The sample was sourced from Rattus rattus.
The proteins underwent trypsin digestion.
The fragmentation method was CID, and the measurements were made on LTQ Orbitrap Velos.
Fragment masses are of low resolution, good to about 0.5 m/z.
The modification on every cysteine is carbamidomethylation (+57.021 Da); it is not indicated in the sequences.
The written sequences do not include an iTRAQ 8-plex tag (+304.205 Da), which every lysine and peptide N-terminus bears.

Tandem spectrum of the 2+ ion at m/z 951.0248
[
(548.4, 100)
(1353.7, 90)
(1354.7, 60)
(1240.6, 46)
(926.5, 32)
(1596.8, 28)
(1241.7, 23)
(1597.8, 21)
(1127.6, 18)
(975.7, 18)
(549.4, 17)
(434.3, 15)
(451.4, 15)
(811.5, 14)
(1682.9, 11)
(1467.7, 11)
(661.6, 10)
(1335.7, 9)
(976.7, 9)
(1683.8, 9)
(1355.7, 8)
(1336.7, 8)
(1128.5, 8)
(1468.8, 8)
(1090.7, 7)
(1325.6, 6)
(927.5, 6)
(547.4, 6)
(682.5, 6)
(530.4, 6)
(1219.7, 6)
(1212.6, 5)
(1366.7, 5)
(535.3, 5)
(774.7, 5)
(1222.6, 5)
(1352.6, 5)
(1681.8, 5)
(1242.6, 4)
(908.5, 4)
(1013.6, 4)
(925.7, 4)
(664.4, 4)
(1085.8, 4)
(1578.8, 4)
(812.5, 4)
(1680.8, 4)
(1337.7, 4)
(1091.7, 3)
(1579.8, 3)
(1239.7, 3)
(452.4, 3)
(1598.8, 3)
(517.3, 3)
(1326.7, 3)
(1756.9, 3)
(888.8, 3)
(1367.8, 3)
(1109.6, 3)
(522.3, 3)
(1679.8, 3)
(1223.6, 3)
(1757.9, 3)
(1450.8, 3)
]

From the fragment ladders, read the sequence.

Precursor record: m/z 951.0248 | charge 2+ | neutral mass 1900.035 Da.

y ladder as read from the C-terminus, with water plus a proton (19.018) as the base:
y1 451.4: +432.4 = K(+304.21)
y2 548.4: +97.0 = P
y3 661.6: +113.2 = L/I
y4 774.7: +113.1 = L/I
y5 888.8: +114.1 = N
y6 975.7: +86.9 = S
y7 1090.7: +115.0 = D
y8 1219.7: +129.0 = E
y9 1366.7: +147.0 = F
y10 1467.7: +101.0 = T
From the last y ion to the intact peptide (MH+): 433.3 = E with the terminal +304.21

b fragments, read from the N-terminus, starting with one proton (1.007):
b1 434.3: +433.3 = E with the terminal +304.21
b2 535.3: +101.0 = T
b3 682.5: +147.2 = F
b4 811.5: +129.0 = E
b5 926.5: +115.0 = D
b6 1013.6: +87.1 = S
b7 1127.6: +114.0 = N
b8 1240.6: +113.0 = L/I
b9 1353.7: +113.1 = L/I
b10 1450.8: +97.1 = P
Step from the last b ion to MH+ less water: 432.2 = K(+304.21)

The peptide in the match is ETFEDSNLLPK, at 1900.040 Da by calculation. These steps cannot tell L from I.

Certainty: 99%
Fragment assignments: b1 = 434.3, y1 = 451.4, y1 isotope = 452.4, b2-H2O = 517.3, y2-H2O = 530.4, b2 = 535.3, y2 = 548.4, y2 isotope = 549.4, y3 = 661.6, b3-H2O = 664.4, b3 = 682.5, y4 = 774.7, b4 = 811.5, b4 isotope = 812.5, y5 = 888.8, b5-H2O = 908.5, b5 = 926.5, b5 isotope = 927.5, y6 = 975.7, y6 isotope = 976.7, b6 = 1013.6, y7 = 1090.7, y7 isotope = 1091.7, b7-H2O = 1109.6, b7 = 1127.6, b7 isotope = 1128.5, a8 = 1212.6, y8 = 1219.7, b8-H2O = 1222.6, b8 = 1240.6, b8 isotope = 1241.7, b9-H2O = 1335.7, b9 = 1353.7, b9 isotope = 1354.7, y9 = 1366.7, y9 isotope = 1367.8, b10 = 1450.8, y10 = 1467.7, y10 isotope = 1468.8